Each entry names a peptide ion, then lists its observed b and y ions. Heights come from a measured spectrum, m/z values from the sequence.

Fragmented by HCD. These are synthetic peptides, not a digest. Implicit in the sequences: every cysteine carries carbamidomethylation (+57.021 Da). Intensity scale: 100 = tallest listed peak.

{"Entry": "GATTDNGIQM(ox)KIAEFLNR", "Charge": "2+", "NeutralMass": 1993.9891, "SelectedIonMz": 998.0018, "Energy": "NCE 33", "mass_to_charge": [175.119,230.114,289.162,402.246,549.314,617.253,678.357,749.394,775.411,862.478,990.573,1137.609,1265.667], "intensity": [32,9,23,25,56,10,33,100,25,52,34,10,24], "ann": ["y1","b3","y2","y3","y4","b7","y5","y6","y13²⁺","y7","y8","y9","y10"]}

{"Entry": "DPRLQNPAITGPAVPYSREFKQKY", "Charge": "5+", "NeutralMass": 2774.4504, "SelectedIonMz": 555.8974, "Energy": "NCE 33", "mass_to_charge": [182.081,213.087,305.669,310.176,357.203,362.690,369.188,411.217,438.235,446.735,449.235,482.272,503.277,538.288,543.291,553.801,557.295,566.330,582.312,590.977,624.822,630.838,645.346,652.351,666.357,673.349,684.702,713.398,722.883,724.374,758.401,806.928,835.438,885.962,887.482,892.464,942.504,978.023,1005.548,1085.574,1106.595,1147.600,1163.617], "intensity": [13,1,7,17,2,20,2,13,9,18,35,3,4,18,4,2,2,2,3,1,8,1,1,1,1,100,1,1,9,25,7,6,10,7,1,7,1,1,2,1,1,1,1], "ann": ["y1","b2","b5²⁺","y2","y5²⁺","b6²⁺","b3","b7²⁺","y3","b8²⁺","y10³⁺","b4","b9²⁺","y13³⁺","y8²⁺","b10²⁺","y14³⁺","y4","b11²⁺","y15³⁺","y9²⁺","b12²⁺","b18³⁺","y17³⁺","b13²⁺","y10²⁺","y18³⁺","y5","y11²⁺","b6","y12²⁺","y13²⁺","y14²⁺","y15²⁺","y23³⁺","b8","y16²⁺","y17²⁺","b9","y8","b10","y20²⁺","b11"]}

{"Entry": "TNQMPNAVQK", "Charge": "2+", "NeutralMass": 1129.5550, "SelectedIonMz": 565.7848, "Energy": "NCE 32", "mass_to_charge": [147.113,216.098,275.171,328.690,344.156,374.240,445.277,475.197,559.320,656.373,787.413,915.472], "intensity": [6,20,10,8,30,4,3,3,4,100,32,11], "ann": ["y1","b2","y2","y6²⁺","b3","y3","y4","b4","y5","y6","y7","y8"]}

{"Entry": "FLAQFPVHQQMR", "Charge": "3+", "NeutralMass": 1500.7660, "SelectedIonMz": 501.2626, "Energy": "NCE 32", "mass_to_charge": [175.119,261.160,306.159,332.197,350.171,399.706,434.218,448.232,460.255,521.766,562.277,585.795,621.314,677.856,699.336,798.404,895.457,1042.525], "intensity": [11,23,6,2,24,5,8,62,2,37,20,2,38,6,34,14,100,27], "ann": ["y1","b2","y2","b3","y5²⁺","y6²⁺","y3","y7²⁺","b4","y8²⁺","y4","y9²⁺","y10²⁺","y11²⁺","y5","y6","y7","y8"]}

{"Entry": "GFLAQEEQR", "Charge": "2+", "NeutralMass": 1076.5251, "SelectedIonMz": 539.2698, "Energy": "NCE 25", "mass_to_charge": [175.119,205.097,303.178,318.181,345.164,380.683,389.218,432.220,437.225,510.759,517.277,561.263,646.320,689.321,760.358,775.362,873.442,903.421,1020.511], "intensity": [12,79,15,89,16,10,24,19,61,4,4,40,2,66,100,1,29,1,1], "ann": ["y1","b2","y2","b3","y5²⁺","y6²⁺","b4","y3","y7²⁺","y8²⁺","b5","y4","b6","y5","y6","b7","y7","b8","y8"]}

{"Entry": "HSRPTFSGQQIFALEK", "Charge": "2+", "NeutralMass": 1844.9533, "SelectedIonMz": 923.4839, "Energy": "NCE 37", "mass_to_charge": [147.113,276.155,389.239,460.277,499.744,563.773,620.315,693.849,729.368,998.480,1126.539], "intensity": [19,16,15,21,14,100,28,9,10,35,23], "ann": ["y1","y2","y3","y4","b9²⁺","b10²⁺","b11²⁺","b12²⁺","b13²⁺","b9","b10"]}

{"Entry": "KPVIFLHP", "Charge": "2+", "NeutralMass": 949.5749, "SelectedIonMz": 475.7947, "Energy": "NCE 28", "mass_to_charge": [116.071,226.155,253.130,411.747,418.263,585.376,626.366,698.460,725.434,822.487,835.519], "intensity": [100,10,10,25,37,9,14,37,15,42,26], "ann": ["y1","b2","y2","y7²⁺","b7²⁺","b5","y5","b6","y6","y7","b7"]}

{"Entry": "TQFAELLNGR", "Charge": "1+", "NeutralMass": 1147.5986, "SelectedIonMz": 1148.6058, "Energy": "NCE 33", "mass_to_charge": [175.119,230.114,232.140,346.183,377.182,448.219,459.267,572.352,577.262,690.346,701.394,772.431,803.430,919.500], "intensity": [61,76,26,25,59,39,13,100,63,40,11,16,16,15], "ann": ["y1","b2","y2","y3","b3","b4","y4","y5","b5","b6","y6","y7","b7","y8"]}

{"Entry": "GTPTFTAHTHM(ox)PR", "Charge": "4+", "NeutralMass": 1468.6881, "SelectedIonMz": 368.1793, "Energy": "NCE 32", "mass_to_charge": [159.076,175.119,272.172,278.637,329.160,351.170,397.690,419.207,433.208,437.880,483.732,556.266,557.267,607.790,657.314,794.373,865.410,966.457], "intensity": [72,57,100,7,16,5,42,28,22,5,34,49,39,15,53,14,8,5], "ann": ["b2","y1","y2","y4²⁺","y5²⁺","b10³⁺","y6²⁺","y3","y7²⁺","y11³⁺","y8²⁺","y4","y9²⁺","y10²⁺","y5","y6","y7","y8"]}

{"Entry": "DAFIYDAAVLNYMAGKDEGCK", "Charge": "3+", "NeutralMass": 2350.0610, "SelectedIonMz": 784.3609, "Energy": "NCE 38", "mass_to_charge": [147.113,187.071,307.143,334.140,364.165,493.208,498.218,608.234,636.771,736.329,793.351,864.388,995.428,1158.492,1272.535,1385.619,1484.687], "intensity": [59,80,31,30,44,63,13,55,15,15,100,97,70,53,51,51,13], "ann": ["y1","b2","y2","b3","y3","y4","y9²⁺","y5","y11²⁺","y6","y7","y8","y9","y10","y11","y12","y13"]}

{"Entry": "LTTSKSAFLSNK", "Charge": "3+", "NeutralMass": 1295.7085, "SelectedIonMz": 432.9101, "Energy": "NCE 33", "mass_to_charge": [131.081,147.113,215.139,261.156,266.160,348.188,447.756,461.272,491.272,541.796,592.320,608.340,679.377,766.409,894.504,981.536], "intensity": [6,54,38,42,14,78,25,39,29,53,41,38,22,100,18,26], "ann": ["y2²⁺","y1","b2","y2","b5²⁺","y3","y8²⁺","y4","y9²⁺","y10²⁺","y11²⁺","y5","y6","y7","y8","y9"]}

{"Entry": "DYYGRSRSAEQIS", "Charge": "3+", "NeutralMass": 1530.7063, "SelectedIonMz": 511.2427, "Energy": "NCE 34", "mass_to_charge": [106.050,219.134,279.098,442.161,449.712,493.228,528.747,545.784,593.268,627.315,634.304,655.283,657.297,713.839], "intensity": [33,5,3,1,1,1,2,1,60,6,1,1,100,7], "ann": ["y1","y2","b2","b3","b7²⁺","b8²⁺","b9²⁺","y10²⁺","b10²⁺","y11²⁺","y6","b5","b11²⁺","b12²⁺"]}